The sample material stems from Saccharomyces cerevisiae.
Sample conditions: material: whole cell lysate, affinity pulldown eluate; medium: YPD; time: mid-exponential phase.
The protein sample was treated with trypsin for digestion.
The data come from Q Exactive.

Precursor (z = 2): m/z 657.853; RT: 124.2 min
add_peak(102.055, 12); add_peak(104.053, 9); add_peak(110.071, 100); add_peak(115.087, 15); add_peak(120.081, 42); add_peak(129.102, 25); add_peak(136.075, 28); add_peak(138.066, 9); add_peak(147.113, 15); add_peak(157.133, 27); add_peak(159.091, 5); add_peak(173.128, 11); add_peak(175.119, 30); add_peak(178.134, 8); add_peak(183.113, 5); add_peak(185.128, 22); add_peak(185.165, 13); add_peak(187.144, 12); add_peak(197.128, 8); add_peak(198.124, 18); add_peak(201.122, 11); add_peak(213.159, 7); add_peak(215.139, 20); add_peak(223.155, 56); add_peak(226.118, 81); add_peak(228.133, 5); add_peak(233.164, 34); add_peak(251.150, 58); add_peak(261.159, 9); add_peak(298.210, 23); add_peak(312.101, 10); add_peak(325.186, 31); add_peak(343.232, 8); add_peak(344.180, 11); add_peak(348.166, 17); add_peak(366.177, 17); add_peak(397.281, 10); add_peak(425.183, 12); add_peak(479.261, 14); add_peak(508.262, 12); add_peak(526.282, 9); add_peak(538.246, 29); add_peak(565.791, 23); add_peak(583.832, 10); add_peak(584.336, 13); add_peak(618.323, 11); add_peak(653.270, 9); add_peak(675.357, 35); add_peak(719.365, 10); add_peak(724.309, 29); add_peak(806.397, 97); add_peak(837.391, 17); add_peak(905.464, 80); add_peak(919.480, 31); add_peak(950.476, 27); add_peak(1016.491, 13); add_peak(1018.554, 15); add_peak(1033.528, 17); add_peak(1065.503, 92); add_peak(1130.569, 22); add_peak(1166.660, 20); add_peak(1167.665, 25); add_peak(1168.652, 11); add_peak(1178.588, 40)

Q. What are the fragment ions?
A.
- 175.119: y1 +R
- 675.357: y6
- 806.397: y7 +M
- 905.464: y8 +V
- 1033.528: y9 +Q
- 1130.569: y10 +P
- 565.791: y10^2
- 185.128: b2 +AL
- 1016.491: y9-NH3
- 508.262: y9-H2O^2
- 157.133: a2
- 325.186: int PQV
- 104.053: M immonium
- 159.091: W immonium

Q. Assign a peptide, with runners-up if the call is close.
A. ALPQVMGTWGVR (prob. 99%)

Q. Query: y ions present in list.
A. y1, y6, y7, y8, y9 and y10.